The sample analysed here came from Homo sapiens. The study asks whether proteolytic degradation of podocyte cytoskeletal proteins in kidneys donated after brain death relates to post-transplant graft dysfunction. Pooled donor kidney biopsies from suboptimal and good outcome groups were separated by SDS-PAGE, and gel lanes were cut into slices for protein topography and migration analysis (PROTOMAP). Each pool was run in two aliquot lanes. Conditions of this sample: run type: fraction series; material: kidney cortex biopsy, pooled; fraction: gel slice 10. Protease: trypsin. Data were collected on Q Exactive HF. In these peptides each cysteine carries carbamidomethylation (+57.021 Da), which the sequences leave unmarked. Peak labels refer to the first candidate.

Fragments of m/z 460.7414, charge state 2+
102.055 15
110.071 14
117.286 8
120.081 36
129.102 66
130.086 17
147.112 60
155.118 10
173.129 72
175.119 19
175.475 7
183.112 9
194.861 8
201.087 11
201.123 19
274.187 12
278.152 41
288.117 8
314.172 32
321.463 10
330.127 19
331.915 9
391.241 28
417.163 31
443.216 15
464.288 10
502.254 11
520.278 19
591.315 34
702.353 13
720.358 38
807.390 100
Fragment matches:
- y1, 147.112
- y2, 278.152
- y4, 520.278
- y5, 591.315
- y6, 720.358
- y7, 807.390
- b2, 201.123
- y1-H2O, 129.102
- y1-NH3, 130.086
- y6-H2O, 702.353
- b2-H2O, 183.112
- a2, 173.129
- internal EA, 201.087
- internal SEA, 288.117
- internal AEL, 314.172
- internal EAE, 330.127
- internal SEAE, 417.163
- imm E, 102.055
Top hit: LSEAELMK - very high
Modified residues: none
Elemental formula: C39H69N9O14S
Calculated mass: 919.4685 Da
Mass error: -0.2 ppm
Explained intensity: 75%
Bonds covered: 6 of 7
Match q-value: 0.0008
Residues whose order the peaks leave open: E5-L6